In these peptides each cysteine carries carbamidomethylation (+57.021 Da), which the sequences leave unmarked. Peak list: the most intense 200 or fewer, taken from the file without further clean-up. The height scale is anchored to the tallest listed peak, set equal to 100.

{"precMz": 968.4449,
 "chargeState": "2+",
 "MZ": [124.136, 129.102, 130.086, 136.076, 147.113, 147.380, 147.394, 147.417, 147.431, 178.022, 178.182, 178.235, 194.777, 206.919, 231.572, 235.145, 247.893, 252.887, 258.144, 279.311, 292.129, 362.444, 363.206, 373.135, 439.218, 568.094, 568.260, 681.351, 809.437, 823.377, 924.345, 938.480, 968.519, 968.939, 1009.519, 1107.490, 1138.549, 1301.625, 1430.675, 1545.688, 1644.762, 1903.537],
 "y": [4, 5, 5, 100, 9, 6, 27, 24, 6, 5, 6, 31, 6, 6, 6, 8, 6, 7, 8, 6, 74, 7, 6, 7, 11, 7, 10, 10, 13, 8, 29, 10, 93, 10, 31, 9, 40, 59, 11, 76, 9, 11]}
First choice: AGYVDEYEAEKLEYEK
Confidence in the match: 99%
PTMs: none
Calculated monoisotopic mass: 1934.8786 Da
Error: -1.7 ppm
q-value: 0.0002
Observed mass: 1934.875 Da
Peaks accounted for:
129.102: y(1)-H2O
130.086: y(1)-NH3
136.076: imm(Y)
147.113: y(1)
258.144: y(2)-H2O
292.129: b(3)
439.218: y(3)
568.260: y(4)
681.351: y(5)
809.437: y(6)
938.480: y(7)
1009.519: y(8)
1138.549: y(9)
1301.625: y(10)
1430.675: y(11)
1545.688: y(12)
1644.762: y(13)

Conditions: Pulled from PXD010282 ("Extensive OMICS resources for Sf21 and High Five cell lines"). Species in the dataset: Spodoptera frugiperda and Trichoplusia ni. The sample: strain: High Five; material: cells; extract: tryptic peptides, high pH reversed-phase prefractionated; method: MaxQuant Andromeda peak list, HCD FTMS. Proteolytic enzyme: trypsin. Charge deconvolution was applied to those fragments whose charge was readable.